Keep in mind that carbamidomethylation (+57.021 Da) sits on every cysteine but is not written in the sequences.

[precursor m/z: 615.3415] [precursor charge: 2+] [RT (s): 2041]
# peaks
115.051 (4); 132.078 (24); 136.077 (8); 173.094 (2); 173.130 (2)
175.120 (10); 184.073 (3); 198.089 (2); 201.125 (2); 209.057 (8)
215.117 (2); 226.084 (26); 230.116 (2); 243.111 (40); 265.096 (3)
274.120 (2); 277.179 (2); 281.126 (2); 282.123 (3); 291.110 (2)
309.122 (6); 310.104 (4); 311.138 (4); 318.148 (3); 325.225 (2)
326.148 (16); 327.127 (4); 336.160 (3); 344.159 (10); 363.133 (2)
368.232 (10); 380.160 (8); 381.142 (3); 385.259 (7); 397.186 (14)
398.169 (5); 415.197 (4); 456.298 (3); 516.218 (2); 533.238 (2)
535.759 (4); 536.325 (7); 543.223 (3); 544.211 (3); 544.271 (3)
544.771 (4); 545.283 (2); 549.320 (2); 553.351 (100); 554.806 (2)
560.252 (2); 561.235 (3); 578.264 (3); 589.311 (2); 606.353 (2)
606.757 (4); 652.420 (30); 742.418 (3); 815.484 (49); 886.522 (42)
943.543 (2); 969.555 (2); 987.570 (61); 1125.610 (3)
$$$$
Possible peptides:
* NQTAYVPAPLR | 99%
PTMs: none
Elemental formula: C55H88N16O16
Precursor mass error: +9.8 ppm
Share of listed intensity explained: 78%
Bonds covered: 8 of 10
Protein match: LIM and calponin homology domains-containing protein 1 (LIMCH1, Q9UPQ0)
Protein positions: 275-285
Protein's organism: Homo sapiens
Neutral mass: 1228.668 Da
Order taken from the database: N1-Q2, P9-L10
Marked peaks: 175.120: y_1, 385.259: y_3, 456.298: y_4, 553.351: y_5, 277.179: y_5^2+, 652.420: y_6, 815.484: y_7, 886.522: y_8, 987.570: y_9, 243.111: b_2, 344.159: b_3, 415.197: b_4, 578.264: b_5, 368.232: y_3-NH3, 536.325: y_5-NH3, 969.555: y_9-H2O, 226.084: b_2-NH3, 326.148: b_3-H2O, 397.186: b_4-H2O, 398.169: b_4-NH3, 560.252: b_5-H2O, 561.235: b_5-NH3, 215.117: a_2, 173.094: int TA, 230.116: int QT, 318.148: int TAY-H2O, 336.160: int TAY, 136.077: imm Y

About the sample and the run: The material is from Homo sapiens. Dissociation method: HCD.